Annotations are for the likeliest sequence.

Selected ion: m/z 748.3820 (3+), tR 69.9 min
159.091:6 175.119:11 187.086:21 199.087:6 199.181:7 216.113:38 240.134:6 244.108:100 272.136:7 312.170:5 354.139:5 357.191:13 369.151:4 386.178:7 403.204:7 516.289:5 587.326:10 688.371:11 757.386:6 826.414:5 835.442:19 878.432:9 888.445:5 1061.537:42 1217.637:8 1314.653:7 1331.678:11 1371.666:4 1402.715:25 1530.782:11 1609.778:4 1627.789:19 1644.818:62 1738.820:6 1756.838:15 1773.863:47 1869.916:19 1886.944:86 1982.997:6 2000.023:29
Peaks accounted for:
- y1, 175.12
- y3, 403.20
- y4, 516.29
- y5, 587.33
- y6, 688.37
- y7, 835.44
- y9, 1061.54
- y10, 1217.64
- y11, 1331.68
- y12, 1402.72
- y13, 1530.78
- y14, 1644.82
- y15, 1773.86
- y16, 1886.94
- y17, 2000.02
- b2, 244.11
- b3, 357.19
- y2-17, 272.14
- y3-17, 386.18
- y11-17, 1314.65
- y14-17, 1627.79
- y15-17, 1756.84
- y15-18^2+, 878.43
- y16-17, 1869.92
- y17-17, 1983.00
- a2, 216.11
- imm W, 159.09
Peptide call: GWILENQANRPEFTAINNR, 99%
Formula: C98H151N31O30; Bond coverage: 15 of 18; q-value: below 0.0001; Protein match: Ketol-acid reductoisomerase (NADP(+)) (ilvC, A0A0B6AX74); Protein positions: 289-307; Organism: Priestia megaterium; Precursor neutral mass: 2242.124 Da; Stretches of unproven order: G1-W2, P11-E12

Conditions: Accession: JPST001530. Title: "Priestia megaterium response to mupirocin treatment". Sample organism: Priestia megaterium NBRC 15308 = ATCC 14581. The sample: strain: NBRC 15308 (ATCC 14581). The peptides result from digestion with trypsin. Instrument used: Q Exactive.